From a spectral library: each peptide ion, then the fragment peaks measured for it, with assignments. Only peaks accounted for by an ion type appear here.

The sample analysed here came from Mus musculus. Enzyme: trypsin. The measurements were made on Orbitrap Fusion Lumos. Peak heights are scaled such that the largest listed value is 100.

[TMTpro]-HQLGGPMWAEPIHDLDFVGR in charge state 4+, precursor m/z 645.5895
101.071	43	immonium Q
102.056	11	immonium E
104.054	14	immonium M
110.072	65	immonium H
120.082	14	immonium F
155.083	10	GP internal
159.093	18	immonium W
175.121	14	y1
212.104	19	GGP internal
221.642	21	b1²⁺
253.095	12	HD internal
285.671	67	b2²⁺
305.218	14	intact tag
399.235	38	b5²⁺
414.281	29	a1
442.276	100	b1
447.762	19	b6²⁺
478.281	43	y4
479.743	35	y8²⁺
513.280	9	b7²⁺
513.784	10	b7²⁺ iso1
570.333	23	b2
584.813	14	y10²⁺
585.318	19	y10²⁺ iso1
593.310	13	y5
606.322	9	b8²⁺
641.844	10	b9²⁺
683.420	9	b3
706.398	33	y6
797.457	12	b5
821.419	40	y7
958.477	31	y8
1071.559	9	y9
1168.610	38	y10
1368.719	10	y12
Confidence: 99%

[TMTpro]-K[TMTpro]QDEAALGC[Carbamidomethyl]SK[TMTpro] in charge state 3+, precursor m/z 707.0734
305.215	49	intact tag
369.262	18	b1²⁺
451.321	42	y1
490.806	53	b3²⁺
538.354	53	y2
555.326	52	b4²⁺
590.846	75	b5²⁺
626.364	74	b6²⁺
682.908	12	b7²⁺
698.386	36	y3
737.514	16	b1
755.407	100	y4
868.490	41	y5
939.531	24	y6
980.595	14	b3
1010.570	24	y7
1139.605	23	y8
Confidence: 99%

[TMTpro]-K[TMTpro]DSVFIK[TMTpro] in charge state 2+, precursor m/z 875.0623
305.216	43	intact tag
451.322	79	y1
564.408	36	y2
593.363	12	b5²⁺
709.527	14	a1
711.477	55	y3
737.522	59	b1
810.551	9	y4
852.546	100	b2
897.574	42	y5
911.581	16	a3
921.572	9	b3-H2O
939.582	49	b3
1010.652	37	a4
1012.600	26	y6
1038.649	56	b4
1157.721	28	a5
1185.716	83	b5
1270.810	18	a6
1298.807	44	b6
Confidence: 99%

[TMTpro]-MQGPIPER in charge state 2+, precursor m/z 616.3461
102.055	7	immonium E
112.088	15	immonium R-NH3
158.094	8	y1-NH3
175.120	100	y1
305.218	24	intact tag
384.189	83	y3-NH3
401.218	30	y3
408.262	11	a1
436.261	19	b1
564.318	21	b2
594.325	10	y5-NH3
611.352	10	y5
621.338	52	b3
668.377	25	y6
796.439	16	y7
803.483	32	a5
831.482	22	b5
1057.568	10	b7
Confidence: 95%

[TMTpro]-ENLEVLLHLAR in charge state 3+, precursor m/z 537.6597
102.056	26	immonium E
110.072	46	immonium H
243.134	19	LE internal
251.151	24	LH internal
364.240	19	LLH internal
434.260	25	b1
496.303	37	y4
548.298	100	b2
609.388	44	y5
633.396	18	a3
661.389	34	b3
722.468	29	y6
790.431	67	b4
821.543	18	y7
Confidence: 99%

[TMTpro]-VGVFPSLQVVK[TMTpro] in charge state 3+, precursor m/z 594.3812
101.072	14	immonium Q
120.081	100	immonium F
157.098	12	GV internal
167.083	16	PS-H2O internal
185.094	18	PS internal
242.151	8	LQ internal
305.217	24	intact tag
404.285	19	b1
426.236	11	PSLQ internal
451.321	64	y1
461.308	26	b2
532.384	11	a3
550.388	53	y2
560.376	77	b3
649.461	20	y3
679.452	16	a4
707.444	82	b4
873.513	20	b6-H2O
891.528	16	b6
Confidence: 99%